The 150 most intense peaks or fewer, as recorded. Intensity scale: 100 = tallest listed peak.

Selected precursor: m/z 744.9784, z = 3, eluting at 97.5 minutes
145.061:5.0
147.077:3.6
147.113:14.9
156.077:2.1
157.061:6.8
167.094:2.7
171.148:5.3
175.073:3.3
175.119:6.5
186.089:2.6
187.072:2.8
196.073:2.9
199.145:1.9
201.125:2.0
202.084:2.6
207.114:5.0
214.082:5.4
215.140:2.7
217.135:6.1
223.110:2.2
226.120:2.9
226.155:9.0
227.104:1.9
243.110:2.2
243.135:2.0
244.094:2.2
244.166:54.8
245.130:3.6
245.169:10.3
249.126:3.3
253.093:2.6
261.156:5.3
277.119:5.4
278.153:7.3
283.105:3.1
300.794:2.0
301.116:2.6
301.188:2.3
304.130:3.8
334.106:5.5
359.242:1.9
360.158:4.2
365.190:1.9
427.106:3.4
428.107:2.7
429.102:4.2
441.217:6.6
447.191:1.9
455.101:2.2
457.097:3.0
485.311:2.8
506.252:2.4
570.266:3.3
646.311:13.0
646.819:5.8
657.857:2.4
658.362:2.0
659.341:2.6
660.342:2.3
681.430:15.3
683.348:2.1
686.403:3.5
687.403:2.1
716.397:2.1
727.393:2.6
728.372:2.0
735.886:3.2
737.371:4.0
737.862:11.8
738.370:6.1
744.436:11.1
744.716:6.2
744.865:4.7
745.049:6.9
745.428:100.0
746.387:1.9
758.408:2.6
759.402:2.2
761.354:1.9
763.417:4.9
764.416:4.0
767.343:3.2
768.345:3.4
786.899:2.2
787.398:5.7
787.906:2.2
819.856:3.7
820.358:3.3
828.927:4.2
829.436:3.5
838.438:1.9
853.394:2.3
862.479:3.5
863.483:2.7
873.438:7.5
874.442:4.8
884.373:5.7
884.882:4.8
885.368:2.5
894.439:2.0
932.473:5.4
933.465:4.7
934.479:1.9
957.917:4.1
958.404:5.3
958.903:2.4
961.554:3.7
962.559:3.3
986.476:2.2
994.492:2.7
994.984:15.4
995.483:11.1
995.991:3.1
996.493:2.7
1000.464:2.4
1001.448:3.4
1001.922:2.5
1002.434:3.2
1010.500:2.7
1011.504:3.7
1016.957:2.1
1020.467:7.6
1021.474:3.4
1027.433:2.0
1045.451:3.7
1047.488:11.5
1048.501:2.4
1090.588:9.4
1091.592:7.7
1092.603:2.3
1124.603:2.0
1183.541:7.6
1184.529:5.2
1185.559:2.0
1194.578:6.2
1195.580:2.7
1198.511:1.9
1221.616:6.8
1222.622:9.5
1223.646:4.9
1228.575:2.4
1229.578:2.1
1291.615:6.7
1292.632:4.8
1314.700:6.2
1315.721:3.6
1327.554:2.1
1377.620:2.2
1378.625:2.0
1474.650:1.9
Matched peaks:
* 147.113 = y1
* 1020.467 = y8
* 1183.541 = y9
* 278.153 = y2
* 441.217 = y3
* 884.373 = y13++
* 277.119 = y4-NH3++
* 214.082 = b3-H2O
* 145.061 = b2
* 884.882 = y13++ isotope
* 957.917 = y14++
* 819.856 = y12++
* 1021.474 = y8 isotope
* 820.358 = y12++ isotope
* 570.266 = y4
* 301.116 = b4-H2O
* 1377.620 = y10
* 683.348 = y5
* 1378.625 = y10 isotope
Proposed sequence: GSSSFEC[+57.0215]TH[+57.0215]YSSYLEYMK (90%)
Modified residues: carbamidomethylation on C7 and carbamidomethylation on H9
Elemental formula: C97H137N23O34S2
Theoretical neutral mass: 2231.9140 Da
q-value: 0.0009
Protein match: Catechol O-methyltransferase (Comt, P22734)
Residues: 228-245
Measured neutral mass: 2231.913 Da

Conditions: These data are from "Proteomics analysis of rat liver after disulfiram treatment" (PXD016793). Source organism: Rattus norvegicus. Experimental condition: strain: Sprague-Dawley; material: liver; treatment: none (standard diet alone); dose: 0 mg/kg body weight; medium: standard diet; time: 12 weeks. Digestion: trypsin. Fragmentation was carried out by HCD, with Q Exactive as the instrument.